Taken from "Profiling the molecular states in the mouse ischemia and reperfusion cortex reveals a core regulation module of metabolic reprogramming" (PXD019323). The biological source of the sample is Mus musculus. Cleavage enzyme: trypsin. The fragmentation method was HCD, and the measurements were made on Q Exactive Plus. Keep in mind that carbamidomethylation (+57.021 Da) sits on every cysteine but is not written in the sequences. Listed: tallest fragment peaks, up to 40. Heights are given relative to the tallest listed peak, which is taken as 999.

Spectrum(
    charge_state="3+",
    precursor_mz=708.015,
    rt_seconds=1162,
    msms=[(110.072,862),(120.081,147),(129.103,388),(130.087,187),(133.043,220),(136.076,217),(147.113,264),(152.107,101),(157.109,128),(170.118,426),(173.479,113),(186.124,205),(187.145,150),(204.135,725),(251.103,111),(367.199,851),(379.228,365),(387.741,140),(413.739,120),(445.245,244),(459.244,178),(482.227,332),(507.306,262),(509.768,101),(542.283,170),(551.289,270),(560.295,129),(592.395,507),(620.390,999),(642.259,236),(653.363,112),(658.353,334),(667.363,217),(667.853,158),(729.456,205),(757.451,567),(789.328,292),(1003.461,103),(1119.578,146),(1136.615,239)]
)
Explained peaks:
| m/z | ion |
|---|---|
| 147.113 | y1 +K |
| 204.135 | y2 +G |
| 367.199 | y3 +Y |
| 482.227 | y4 +D |
| 642.259 | y5 +C |
| 789.328 | y6 +F |
| 1003.461 | y7 +K[+86.0368] |
| 507.306 | b5 |
| 620.390 | b6 +L |
| 757.451 | b7 +H |
| 379.228 | b7++ |
| 459.244 | b8++ +C |
| 509.768 | b9++ +T |
| 1119.578 | b10 +T |
| 560.295 | b10++ |
| 667.363 | b11++ +K[+86.0368] |
| 129.103 | y1-H2O |
| 130.087 | y1-NH3 |
| 186.124 | y2-H2O |
| 551.289 | b10-H2O++ |
| 658.353 | b11-H2O++ |
| 592.395 | a6 |
| 729.456 | a7 |
| 110.072 | Imm-H |
| 120.081 | Imm-F |
| 133.043 | Imm-C(cam) |
| 136.076 | Imm-Y |
Candidate peptides:
  RPPGVLHCTTK[+86.0368]FCDYGK: fairly confident
Calculated mass: 2121.0136 Da
Bonds covered: 12 of 16
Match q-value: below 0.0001
From protein: 2',3'-cyclic-nucleotide 3'-phosphodiesterase (Cnp, P16330)
Organism: Mus musculus